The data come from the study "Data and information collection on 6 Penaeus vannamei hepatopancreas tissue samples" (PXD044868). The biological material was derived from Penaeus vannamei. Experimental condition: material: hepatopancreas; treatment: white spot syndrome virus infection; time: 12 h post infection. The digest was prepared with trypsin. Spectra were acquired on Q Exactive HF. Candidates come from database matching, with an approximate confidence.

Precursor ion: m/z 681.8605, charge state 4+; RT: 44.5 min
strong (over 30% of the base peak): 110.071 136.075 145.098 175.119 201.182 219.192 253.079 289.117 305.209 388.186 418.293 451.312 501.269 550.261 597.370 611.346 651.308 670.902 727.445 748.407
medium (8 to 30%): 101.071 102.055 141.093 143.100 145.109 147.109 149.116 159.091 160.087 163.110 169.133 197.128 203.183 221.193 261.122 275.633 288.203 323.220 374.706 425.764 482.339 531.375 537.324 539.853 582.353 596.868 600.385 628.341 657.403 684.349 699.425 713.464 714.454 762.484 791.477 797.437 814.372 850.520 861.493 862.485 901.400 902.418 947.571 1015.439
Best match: [iTRAQ8plex]-IIK[iTRAQ8plex]DDFLQQNSYTPYDR
Confidence: good, 90%
Modifications: an iTRAQ 8-plex tag on the N-terminus and an iTRAQ 8-plex tag on K3; Monoisotopic mass: 2723.4380 Da; Precursor mass error: -9.2 ppm; Intensity explained: 38%; Backbone bonds with an ion: 14 of 16; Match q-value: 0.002; From protein: H(+)-transporting two-sector ATPase (C7M84_024581, A0A3R7MHZ7); Taxon: Penaeus vannamei; Stretches of unproven order: P14-D16
Ion assignments: 101.071 [imm Q], 136.075 [imm Y], 175.119 [y1], 275.633 [y4++], 305.209 [whole tag], 418.293 [b1], 482.339 [b3++], 531.375 [b2], 539.853 [b4++], 550.261 [y4], 597.370 [b5++], 651.308 [y5], 670.902 [b6++], 727.445 [b7++], 791.477 [b8++], 814.372 [y6], 901.400 [y7], 1015.439 [y8]